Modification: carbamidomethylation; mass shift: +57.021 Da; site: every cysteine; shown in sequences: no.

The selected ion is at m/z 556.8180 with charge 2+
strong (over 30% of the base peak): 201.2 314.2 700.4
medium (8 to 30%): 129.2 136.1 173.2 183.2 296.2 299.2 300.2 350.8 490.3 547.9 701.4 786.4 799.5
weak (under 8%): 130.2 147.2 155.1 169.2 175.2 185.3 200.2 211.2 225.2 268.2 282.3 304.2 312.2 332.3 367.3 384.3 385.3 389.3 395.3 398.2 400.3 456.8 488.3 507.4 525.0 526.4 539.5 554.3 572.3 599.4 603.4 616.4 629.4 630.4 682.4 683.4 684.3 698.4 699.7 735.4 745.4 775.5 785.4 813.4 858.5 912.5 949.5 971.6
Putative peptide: EALVPLTGGQK, confident, 99%
PTMs: none
Elemental formula: C49H85N13O16
Monoisotopic mass: 1111.6237 Da
Matched intensity: 60%
Backbone bonds with an ion: 8 of 10
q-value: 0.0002
Order not fixed by the main ion series: E1-A2, G9-Q10
Ion assignments: {"129.2": "y1-H2O", "147.2": "y1", "173.2": "a2", "183.2": "b2-H2O", "201.2": "b2", "296.2": "b3-H2O", "314.2": "b3", "332.3": "y3", "350.8": "y7 2+", "385.3": "a4", "389.3": "y4", "395.3": "b4-H2O", "400.3": "y8 2+", "456.8": "y9 2+", "490.3": "y5", "547.9": "precursor-H2O 2+", "603.4": "y6", "682.4": "y7-H2O", "700.4": "y7", "701.4": "y7 13C", "799.5": "y8", "912.5": "y9", "949.5": "b10-NH3"}

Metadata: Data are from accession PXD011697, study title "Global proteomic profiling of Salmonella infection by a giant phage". Organism(s): Salmonella phage SPN3US. Recorded for this sample: material: cells; medium: M9CA medium with glucose. Digestion: trypsin. The mass spectrometer was Orbitrap Fusion Lumos. MS2 resolution: low (0.5 m/z tolerance).